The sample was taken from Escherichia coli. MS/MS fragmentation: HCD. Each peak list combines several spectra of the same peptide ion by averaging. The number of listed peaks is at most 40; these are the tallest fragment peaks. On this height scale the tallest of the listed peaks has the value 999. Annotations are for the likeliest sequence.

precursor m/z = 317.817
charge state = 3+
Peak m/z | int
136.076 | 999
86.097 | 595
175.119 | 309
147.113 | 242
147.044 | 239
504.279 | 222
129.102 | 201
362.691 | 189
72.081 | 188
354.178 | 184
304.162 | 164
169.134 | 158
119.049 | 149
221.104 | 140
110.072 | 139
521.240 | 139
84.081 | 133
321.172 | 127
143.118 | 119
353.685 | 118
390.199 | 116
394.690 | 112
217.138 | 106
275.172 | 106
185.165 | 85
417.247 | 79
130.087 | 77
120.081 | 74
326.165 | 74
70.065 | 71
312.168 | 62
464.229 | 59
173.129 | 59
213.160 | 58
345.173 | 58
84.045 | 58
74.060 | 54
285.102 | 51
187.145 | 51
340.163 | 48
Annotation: {"84.045": "imm(E-H2O)", "86.097": "imm(L/I)", "110.072": "imm(H)", "136.076": "imm(Y)", "175.119": "y1", "285.102": "int M[+15.9949]H", "304.162": "y2", "312.168": "y5-H2O++", "321.172": "y5++", "362.691": "y6-CH4SO++", "394.690": "y6++", "417.247": "y3", "504.279": "y4"}
Hits:
* YM[+15.9949]HSLER [0.99]
Chemical formula: C40H62N12O13S
Monoisotopic mass: 950.4280 Da
Share of listed intensity explained: 50%
Bond coverage: 6 of 6
Protein: Glycine dehydrogenase (decarboxylating) (gcvP, P33195)
Position in protein: 491-497
Taxon: Escherichia coli